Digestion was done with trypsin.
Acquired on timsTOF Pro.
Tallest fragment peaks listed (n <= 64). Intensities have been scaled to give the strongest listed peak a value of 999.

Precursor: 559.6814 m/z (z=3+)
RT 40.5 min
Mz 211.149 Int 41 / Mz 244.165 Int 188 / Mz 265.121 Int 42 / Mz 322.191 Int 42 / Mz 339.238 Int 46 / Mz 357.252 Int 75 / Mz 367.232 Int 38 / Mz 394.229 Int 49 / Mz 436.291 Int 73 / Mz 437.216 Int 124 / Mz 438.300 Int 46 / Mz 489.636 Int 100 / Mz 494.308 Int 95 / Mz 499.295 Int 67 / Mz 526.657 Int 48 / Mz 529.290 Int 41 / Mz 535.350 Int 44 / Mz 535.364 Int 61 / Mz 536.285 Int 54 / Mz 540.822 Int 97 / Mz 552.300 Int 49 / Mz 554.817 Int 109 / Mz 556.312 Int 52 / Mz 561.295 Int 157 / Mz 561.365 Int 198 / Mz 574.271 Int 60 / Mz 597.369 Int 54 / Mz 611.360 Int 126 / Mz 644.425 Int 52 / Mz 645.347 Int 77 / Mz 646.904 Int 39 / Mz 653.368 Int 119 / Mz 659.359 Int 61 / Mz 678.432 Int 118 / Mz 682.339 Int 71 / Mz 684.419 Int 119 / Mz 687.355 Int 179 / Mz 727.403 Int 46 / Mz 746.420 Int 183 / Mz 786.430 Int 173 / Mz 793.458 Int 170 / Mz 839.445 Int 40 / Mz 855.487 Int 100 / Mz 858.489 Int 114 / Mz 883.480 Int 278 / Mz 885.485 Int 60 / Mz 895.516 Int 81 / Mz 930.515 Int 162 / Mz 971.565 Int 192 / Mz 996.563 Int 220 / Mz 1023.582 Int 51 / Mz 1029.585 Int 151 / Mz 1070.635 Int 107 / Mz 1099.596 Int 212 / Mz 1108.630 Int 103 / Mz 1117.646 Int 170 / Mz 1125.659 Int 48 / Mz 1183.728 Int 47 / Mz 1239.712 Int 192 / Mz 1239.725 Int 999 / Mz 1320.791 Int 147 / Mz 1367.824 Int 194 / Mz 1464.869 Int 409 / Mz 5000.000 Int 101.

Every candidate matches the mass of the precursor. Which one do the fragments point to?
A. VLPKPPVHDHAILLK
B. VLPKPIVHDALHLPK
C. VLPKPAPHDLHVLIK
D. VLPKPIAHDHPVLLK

Answer: B

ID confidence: firm, 99%
What each peak is: y11 (1239.725), y13 (1464.869), y12 (1367.824), y2 (244.165), y7 (793.458), y8 (930.515), y9 (1029.585), b12 (1320.791), y11-18^2+ (611.360), internal HDAL (437.216), y12^2+ (684.419), y6 (678.432), b10 (1070.635), y4 (494.308), y3 (357.252), internal LPKP (436.291), b5 (535.364), y14^3+ (526.657), y10-17 (1125.659), b11 (1183.728), y3-18 (339.238), b4 (438.300)